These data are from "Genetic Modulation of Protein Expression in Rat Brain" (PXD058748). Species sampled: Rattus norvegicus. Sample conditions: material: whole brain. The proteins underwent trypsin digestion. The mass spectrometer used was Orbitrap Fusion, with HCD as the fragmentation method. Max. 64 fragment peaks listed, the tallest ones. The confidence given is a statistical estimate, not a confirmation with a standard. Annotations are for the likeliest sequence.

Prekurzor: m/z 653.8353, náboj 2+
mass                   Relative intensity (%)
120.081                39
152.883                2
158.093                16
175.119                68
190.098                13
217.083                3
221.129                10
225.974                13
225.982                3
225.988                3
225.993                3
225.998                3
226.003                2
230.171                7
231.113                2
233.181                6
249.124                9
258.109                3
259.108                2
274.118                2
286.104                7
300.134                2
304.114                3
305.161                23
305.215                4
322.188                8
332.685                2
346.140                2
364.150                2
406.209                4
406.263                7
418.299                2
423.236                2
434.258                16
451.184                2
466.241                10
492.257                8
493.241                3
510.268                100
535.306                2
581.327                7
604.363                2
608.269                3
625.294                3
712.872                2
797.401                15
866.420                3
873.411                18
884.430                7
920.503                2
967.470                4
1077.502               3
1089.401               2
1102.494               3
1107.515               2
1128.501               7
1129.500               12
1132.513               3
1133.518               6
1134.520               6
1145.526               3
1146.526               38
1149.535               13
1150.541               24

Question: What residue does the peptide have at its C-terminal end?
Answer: Arginine, symbol R.

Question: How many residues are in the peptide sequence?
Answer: Number of residues: 8.

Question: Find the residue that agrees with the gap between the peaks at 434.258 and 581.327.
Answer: The gap comes to 147.069. The residue that fits is phenylalanine (F), residue mass 147.068.

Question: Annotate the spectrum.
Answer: 175.119: y1 +R; 322.188: y2 +F; 423.236: y3 +T; 510.268: y4 +S; 625.294: y5 +D; 873.411: y7 +FT; 434.258: b1 +[TMTpro]-E; 581.327: b2 +F; 797.401: b4 +TD; 884.430: b5 +S; 158.093: y1-NH3; 305.161: y2-NH3; 406.209: y3-NH3; 492.257: y4-H2O; 493.241: y4-NH3; 608.269: y5-NH3; 866.420: b5-H2O; 967.470: b6-H2O; 406.263: a1; 217.083: int. TD; 221.129: int. FT-CO; 231.113: int. FT-H2O; 249.124: int. FT; 286.104: int. TDS-H2O; 304.114: int. TDS; 346.140: int. FTD-H2O; 364.150: int. FTD; 451.184: int. FTDS; 120.081: imm. F; 305.215: cleaved tag

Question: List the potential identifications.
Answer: [TMTpro]-EFTDSTFR
Match probability: 99%

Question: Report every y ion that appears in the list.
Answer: y1, y2, y3, y4, y5 and y7.

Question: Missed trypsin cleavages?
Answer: No missed cleavages.

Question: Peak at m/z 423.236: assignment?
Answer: m/z 423.236 = y3; the last 3 residues (TFR), charge 1+.

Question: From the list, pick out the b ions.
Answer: b1, b2, b4 and b5.